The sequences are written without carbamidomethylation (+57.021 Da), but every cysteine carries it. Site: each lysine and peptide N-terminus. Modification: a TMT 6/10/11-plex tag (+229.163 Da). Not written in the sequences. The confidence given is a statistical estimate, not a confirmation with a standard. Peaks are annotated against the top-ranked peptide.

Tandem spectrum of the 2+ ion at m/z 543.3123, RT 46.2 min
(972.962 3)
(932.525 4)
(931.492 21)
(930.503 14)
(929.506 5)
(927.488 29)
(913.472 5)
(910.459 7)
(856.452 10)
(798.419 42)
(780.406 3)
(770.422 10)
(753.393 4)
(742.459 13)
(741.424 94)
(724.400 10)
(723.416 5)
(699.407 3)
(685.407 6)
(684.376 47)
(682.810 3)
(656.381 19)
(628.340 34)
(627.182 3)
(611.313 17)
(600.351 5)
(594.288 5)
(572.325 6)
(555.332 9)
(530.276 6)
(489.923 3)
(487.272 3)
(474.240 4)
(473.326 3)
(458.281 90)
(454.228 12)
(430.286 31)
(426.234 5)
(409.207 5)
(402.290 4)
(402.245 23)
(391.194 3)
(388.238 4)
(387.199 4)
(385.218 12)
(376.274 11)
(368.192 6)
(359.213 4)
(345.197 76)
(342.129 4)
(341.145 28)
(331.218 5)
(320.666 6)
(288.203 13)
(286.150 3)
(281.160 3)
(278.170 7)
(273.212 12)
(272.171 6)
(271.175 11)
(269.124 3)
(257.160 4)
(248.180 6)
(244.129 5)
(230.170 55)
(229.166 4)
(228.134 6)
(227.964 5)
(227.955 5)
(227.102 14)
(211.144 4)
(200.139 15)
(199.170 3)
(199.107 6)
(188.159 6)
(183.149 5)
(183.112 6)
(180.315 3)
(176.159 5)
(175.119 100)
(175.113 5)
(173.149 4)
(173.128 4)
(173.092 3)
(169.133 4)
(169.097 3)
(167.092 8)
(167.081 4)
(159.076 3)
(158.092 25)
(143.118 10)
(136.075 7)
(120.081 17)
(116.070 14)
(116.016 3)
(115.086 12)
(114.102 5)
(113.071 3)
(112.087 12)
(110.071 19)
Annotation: 175.119 (y_1); 741.424 (y_6); 458.281 (b_2); 345.197 (b_1); 230.170 (tag ion); 684.376 (b_4); 798.419 (b_5); 628.340 (y_5); 430.286 (a_2); 341.145 (internal PEN); 158.092 (y_1-NH3); 402.245 (y_3); 656.381 (a_4); 611.313 (y_5-NH3); 200.139 (internal NI-CO); 227.102 (internal PE); 288.203 (y_2); 385.218 (y_3-NH3); 454.228 (internal LPEN); 112.087 (imm R-NH3); 271.175 (y_2-NH3); 770.422 (a_5); 724.400 (y_6-NH3); 555.332 (b_3); 199.107 (internal PE-CO); 228.134 (internal NI); 183.149 (internal LP-CO); 723.416 (y_6-H2O); 211.144 (internal LP); 780.406 (b_5-H2O)
Candidates, best first: {"DLPENIR": "98%"}
PTMs: only the fixed ones
Elemental formula: C44[13C]4H81N12[15N]O15
Calculated monoisotopic mass: 1084.6080 Da
Mass error: +1.9 ppm
Intensity explained: 65%
Backbone bonds with an ion: 6 of 6
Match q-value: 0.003
Protein: Protein suppressor of variegation 3-7 (Su(var)3-7, P20193)
Species: Drosophila melanogaster

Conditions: Organism: Drosophila melanogaster. 18-24 h embryos lysed in NP40 buffer; anti-HA magnetic bead IP; methanol/chloroform precipitation, trypsin digestion, TMT10plex labelling, pooled; MudPIT (C18/SCX) nanoLC-MS/MS with data-dependent HCD on Orbitrap. Sample conditions: material: embryos; time: 18-24 h after egg laying; extract: anti-HA immunoprecipitation; mixed conditions: BRWD3-HA IP and Oregon-R control IP, 3 replicates each. Enzymatic digestion was performed using trypsin. The measurements used Orbitrap Fusion as the mass spectrometer and HCD for fragmentation.